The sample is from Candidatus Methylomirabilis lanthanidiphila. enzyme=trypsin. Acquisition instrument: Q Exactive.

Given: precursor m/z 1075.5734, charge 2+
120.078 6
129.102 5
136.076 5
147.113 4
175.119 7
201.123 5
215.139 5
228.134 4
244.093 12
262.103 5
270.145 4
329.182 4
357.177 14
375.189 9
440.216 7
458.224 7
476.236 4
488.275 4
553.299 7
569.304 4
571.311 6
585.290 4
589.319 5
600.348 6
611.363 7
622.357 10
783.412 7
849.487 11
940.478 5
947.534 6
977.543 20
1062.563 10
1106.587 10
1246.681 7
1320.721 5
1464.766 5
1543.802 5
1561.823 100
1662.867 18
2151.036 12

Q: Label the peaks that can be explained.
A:
120.08 → F immonium
129.10 → y(1)-H2O
147.11 → y(1)
201.12 → y(2)-NH3
215.14 → int LT
228.13 → int GAV
244.09 → b(3)-H2O
262.10 → b(3)
357.18 → b(4)-H2O
375.19 → b(4)
488.28 → b(5)
571.31 → b(6)-H2O
585.29 → int PGSTLE
589.32 → b(6)
622.36 → y(6)
849.49 → y(9)
977.54 → y(11)
1106.59 → y(12)
1320.72 → y(14)
1464.77 → y(16)
1543.80 → y(17)-H2O
1561.82 → y(17)
1662.87 → y(18)

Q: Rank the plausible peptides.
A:
#1 SSSLLTPGSTLEGAGAVSGFLAK, confident